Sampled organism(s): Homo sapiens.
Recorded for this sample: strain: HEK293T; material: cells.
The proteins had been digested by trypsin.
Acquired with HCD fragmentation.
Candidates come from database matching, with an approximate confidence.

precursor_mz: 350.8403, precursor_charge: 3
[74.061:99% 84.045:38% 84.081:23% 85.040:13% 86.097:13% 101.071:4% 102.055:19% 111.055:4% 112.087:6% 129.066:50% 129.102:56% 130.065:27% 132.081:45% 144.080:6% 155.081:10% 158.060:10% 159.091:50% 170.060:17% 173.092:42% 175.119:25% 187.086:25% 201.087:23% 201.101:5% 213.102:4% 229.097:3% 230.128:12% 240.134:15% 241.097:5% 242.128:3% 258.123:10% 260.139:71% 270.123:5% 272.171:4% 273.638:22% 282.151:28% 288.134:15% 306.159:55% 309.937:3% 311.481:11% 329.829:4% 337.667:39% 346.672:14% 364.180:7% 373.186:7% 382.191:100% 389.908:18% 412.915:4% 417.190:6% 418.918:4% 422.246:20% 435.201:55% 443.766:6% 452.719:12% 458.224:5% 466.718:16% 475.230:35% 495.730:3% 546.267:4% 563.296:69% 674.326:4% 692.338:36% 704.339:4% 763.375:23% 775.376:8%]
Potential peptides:
#1 TWAEKEMR (confidence 0.99)
Modified residues: none
Elemental formula: C45H71N13O14S
Precursor error: +2.5 ppm
Backbone bonds with an ion: 7 of 7
From protein: Serine/threonine-protein kinase RIO1 (RIOK1, Q9BRS2)
Location: 245-252
Organism: Homo sapiens
Neutral mass: 1049.499 Da
Fragment assignments: 175.119 is y1 +R, 306.159 is y2 +M, 435.201 is y3 +E, 563.296 is y4 +K, 282.151 is y4^2, 692.338 is y5 +E, 346.672 is y5^2, 763.375 is y6 +A, 382.191 is y6^2, 475.230 is y7^2 +W, 288.134 is b2 +TW, 417.190 is y3-H2O, 546.267 is y4-NH3, 273.638 is y4-NH3^2, 674.326 is y5-H2O, 337.667 is y5-H2O^2, 466.718 is y7-NH3^2, 270.123 is b2-H2O, 74.061 is a1, 260.139 is a2, 173.092 is internal-AE-CO, 201.087 is internal-AE, 230.128 is internal-WA-CO, 258.123 is internal-WA, 458.224 is internal-AEKE, 84.045 is imm(E-H2O), 84.081 is imm(K-NH3), 102.055 is imm(E), 112.087 is imm(R-NH3), 159.091 is imm(W)